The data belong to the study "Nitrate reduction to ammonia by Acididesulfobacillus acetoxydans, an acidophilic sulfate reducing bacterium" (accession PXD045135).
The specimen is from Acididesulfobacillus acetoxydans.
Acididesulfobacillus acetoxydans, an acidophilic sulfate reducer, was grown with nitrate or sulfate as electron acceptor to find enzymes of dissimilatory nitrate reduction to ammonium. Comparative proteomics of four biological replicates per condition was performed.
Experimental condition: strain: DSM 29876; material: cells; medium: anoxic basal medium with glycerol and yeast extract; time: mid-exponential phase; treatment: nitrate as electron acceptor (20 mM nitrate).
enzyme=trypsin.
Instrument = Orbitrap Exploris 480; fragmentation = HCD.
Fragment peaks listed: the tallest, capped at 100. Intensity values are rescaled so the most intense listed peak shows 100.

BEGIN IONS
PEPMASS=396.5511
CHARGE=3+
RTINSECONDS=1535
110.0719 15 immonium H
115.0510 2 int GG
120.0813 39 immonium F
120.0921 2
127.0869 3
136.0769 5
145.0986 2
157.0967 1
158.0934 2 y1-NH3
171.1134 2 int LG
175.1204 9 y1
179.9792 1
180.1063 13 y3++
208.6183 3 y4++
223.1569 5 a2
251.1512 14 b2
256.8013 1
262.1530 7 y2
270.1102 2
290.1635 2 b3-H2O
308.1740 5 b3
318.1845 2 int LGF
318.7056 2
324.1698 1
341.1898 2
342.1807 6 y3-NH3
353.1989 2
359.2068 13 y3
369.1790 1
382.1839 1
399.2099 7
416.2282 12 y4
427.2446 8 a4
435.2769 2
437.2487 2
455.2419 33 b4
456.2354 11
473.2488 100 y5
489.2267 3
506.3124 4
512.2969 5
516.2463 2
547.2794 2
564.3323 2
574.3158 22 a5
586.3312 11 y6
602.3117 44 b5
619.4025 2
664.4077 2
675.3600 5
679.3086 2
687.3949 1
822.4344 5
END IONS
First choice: HLGFFLGGPSR, 99%
Molecular formula: C56H82N16O13 | Monoisotopic mass: 1186.6247 Da | Precursor error: +5.7 ppm | Intensity explained: 82% | From protein: 4-hydroxybutyrate coenzyme A transferase (DEACI_1118, A0A8S0Y2A6) | Position in protein: 78-88 | Order taken from the database: H1-L2